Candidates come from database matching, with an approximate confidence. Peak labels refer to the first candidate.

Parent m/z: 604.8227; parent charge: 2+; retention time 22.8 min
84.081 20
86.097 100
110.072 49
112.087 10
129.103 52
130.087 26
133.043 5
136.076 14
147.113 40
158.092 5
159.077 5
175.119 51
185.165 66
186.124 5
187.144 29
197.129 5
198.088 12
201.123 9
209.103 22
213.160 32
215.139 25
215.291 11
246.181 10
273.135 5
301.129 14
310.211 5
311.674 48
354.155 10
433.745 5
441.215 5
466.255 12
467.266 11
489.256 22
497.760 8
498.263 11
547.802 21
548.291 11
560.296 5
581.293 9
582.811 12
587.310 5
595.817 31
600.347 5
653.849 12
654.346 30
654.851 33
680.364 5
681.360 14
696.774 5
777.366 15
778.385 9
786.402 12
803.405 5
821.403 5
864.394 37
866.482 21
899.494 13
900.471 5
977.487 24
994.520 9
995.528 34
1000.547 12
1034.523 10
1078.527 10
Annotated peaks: 175.119 y1, 311.674 y5(2+), 441.215 y8(2+), 994.520 y9, 497.760 y9(2+), 548.291 y10(2+), 215.139 b2, 587.310 b6, 977.487 b9, 489.256 b9(2+), 1034.523 b10, 158.092 y1-NH3, 777.366 y7-NH3, 864.394 y8-NH3, 1078.527 y10-NH3, 197.129 b2-H2O, 310.211 b3-H2O, 187.144 a2, 595.817 p-H2O(2+), 86.097 Imm-L/I, 112.087 Imm-R-NH3, 136.076 Imm-Y
ID: LTISGDRYAGR, high, 99%
Calculated mass: 1207.6309 Da | Precursor mass error: -0.1 ppm | Intensity explained: 41% | Backbone bonds with an ion: 6 of 10 | Protein's organism: Frankia alni | Observed mass: 1207.631 Da | Order not fixed by the main ion series: S4-D6, R7-A9

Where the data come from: Sample source (organism): Frankia alni ACN14a. Recorded for this sample: strain: ACN14a. The digesting enzyme was trypsin. Spectra were acquired on Q Exactive.